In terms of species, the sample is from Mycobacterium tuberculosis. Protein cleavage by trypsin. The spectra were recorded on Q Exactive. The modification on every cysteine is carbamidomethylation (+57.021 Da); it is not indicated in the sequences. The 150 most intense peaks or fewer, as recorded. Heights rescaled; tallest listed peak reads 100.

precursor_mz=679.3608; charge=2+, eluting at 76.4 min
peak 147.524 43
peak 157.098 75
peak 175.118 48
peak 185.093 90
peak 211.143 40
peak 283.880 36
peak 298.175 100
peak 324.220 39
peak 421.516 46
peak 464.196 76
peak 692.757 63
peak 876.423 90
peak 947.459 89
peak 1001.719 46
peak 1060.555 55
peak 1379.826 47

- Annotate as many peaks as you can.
  157.10 a2, 175.12 y1, 185.09 b2, 211.14 int(PL), 298.18 b3, 464.20 y3, 876.42 y7, 947.46 y8, 1060.56 y9

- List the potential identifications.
  SPLLALIADCER
Confidence: 0.99

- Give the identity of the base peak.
  Peak m/z 298.175 -> b3: the first 3 residues (SPL), charge 1+.